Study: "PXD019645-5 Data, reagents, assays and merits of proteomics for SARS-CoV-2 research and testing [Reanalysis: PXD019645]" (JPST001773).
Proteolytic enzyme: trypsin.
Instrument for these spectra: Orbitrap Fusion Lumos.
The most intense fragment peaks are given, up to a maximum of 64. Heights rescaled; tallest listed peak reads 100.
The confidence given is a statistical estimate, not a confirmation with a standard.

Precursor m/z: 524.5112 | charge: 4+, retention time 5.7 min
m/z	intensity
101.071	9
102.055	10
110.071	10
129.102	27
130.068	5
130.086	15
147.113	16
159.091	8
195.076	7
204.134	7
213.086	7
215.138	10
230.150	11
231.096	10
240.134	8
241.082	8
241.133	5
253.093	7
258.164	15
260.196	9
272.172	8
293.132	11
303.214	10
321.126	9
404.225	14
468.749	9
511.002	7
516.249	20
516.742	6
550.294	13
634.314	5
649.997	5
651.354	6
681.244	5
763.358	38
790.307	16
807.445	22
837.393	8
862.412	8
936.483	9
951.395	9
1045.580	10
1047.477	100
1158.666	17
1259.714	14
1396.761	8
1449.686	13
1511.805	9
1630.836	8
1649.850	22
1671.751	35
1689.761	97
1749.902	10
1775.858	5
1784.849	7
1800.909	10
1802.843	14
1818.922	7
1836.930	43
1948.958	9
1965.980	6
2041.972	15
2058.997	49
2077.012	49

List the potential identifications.
EESTHDHTIERPAFGIQK
Probability correct: 0.98

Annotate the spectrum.
1689.761: b15-H2O
1836.930: y16
129.102: y1-H2O
1158.666: y10
147.113: y1
130.086: y1-NH3
1259.714: y11
1802.843: b16-H2O
550.294: y14+++
231.096: a2
1045.580: y9
110.071: Imm-H
1749.902: y15
102.055: a1
1511.805: y13
101.071: Imm-Q
1948.958: y17-NH3
1396.761: y12
241.082: b2-H2O
1630.836: y14-H2O
1818.922: y16-H2O
1965.980: y17
681.244: b6-H2O

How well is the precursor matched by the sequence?
Error in ppm: +1.3 (calculated m/z 524.5105).

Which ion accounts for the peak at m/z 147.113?
The ion y1 gives the peak at m/z 147.113; it corresponds to the last residue (K), charge 1+.